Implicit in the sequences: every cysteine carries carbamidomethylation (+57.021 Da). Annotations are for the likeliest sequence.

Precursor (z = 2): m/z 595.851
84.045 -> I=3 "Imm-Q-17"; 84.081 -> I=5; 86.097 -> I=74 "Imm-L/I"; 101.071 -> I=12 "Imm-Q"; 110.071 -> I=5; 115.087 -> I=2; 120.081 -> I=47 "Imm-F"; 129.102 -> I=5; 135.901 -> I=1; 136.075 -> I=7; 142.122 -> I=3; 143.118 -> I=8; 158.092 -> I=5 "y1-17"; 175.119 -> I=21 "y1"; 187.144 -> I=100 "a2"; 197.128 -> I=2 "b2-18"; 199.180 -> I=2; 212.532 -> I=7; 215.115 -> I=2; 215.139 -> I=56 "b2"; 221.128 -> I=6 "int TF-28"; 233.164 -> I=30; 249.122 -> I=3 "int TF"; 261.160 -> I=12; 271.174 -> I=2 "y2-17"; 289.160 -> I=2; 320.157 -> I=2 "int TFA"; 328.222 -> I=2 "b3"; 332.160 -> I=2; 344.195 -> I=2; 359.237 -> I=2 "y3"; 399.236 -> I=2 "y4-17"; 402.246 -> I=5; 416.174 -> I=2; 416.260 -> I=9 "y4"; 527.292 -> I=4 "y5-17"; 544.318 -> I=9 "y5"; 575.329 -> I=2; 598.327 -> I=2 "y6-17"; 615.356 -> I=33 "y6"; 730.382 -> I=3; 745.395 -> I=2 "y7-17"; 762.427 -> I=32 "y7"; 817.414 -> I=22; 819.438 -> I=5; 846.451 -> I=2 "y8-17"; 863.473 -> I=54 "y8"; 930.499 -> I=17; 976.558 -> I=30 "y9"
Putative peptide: TLITFAQGALR
Chance of being right: 0.99
Chemical formula: C54H91N15O15; Bond coverage: 8 of 10; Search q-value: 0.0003; Neutral mass: 1189.687 Da

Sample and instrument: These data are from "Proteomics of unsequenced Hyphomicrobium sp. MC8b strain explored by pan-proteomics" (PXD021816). The sample was sourced from Hyphomicrobium sp. MC8b. Conditions of this sample: strain: MC8b; material: cells; medium: mineral minimal medium; time: exponential phase; genome: PRJEB40967. Proteins were proteolysed with trypsin. MS used: Q Exactive HF.